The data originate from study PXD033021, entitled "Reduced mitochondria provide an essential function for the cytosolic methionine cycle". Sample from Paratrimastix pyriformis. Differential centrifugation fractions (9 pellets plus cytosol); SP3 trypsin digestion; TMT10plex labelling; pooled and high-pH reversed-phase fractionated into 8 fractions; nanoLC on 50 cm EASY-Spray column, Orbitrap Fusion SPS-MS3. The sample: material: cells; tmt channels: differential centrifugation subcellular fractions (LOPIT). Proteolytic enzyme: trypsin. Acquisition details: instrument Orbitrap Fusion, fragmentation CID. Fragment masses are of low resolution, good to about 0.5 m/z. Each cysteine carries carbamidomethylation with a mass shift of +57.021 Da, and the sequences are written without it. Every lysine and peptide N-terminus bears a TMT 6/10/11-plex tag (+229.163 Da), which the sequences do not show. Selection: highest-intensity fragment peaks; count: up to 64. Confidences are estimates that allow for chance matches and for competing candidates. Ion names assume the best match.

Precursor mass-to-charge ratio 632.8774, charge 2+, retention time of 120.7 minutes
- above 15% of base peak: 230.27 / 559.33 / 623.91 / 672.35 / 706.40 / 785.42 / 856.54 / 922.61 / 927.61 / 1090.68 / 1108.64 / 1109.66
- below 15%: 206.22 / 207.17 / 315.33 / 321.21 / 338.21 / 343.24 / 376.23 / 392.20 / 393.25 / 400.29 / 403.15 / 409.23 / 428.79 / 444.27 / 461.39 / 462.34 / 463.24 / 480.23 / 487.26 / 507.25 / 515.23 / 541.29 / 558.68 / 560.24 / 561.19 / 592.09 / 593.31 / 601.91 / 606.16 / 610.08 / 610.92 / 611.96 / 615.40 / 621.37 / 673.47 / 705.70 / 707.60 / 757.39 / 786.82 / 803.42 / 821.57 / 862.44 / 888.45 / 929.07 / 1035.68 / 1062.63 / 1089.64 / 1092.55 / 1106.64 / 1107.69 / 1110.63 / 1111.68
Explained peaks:
315.33 a1
321.21 y2-NH3
338.21 y2
343.24 b1
392.20 y3-NH3
409.23 y3
444.27 b2
463.24 y4-NH3
480.23 y4
559.33 b3
560.24 b3 M+1
593.31 y5
623.91 precursor-H2O²⁺
672.35 b4
673.47 b4 M+1
706.40 y6
785.42 b5
821.57 y7
856.54 b6
922.61 y8
927.61 b7
1062.63 a8
1090.68 b8
Plausible peptides:
1. ITDLIAAYR	firm
PTMs: only the fixed ones | Formula: C55[13C]4H98N13[15N]O16 | Mass error: +1.0 ppm | Matched intensity: 69% | Bonds covered: 8 of 8 | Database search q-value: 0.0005 | Organism: Paratrimastix pyriformis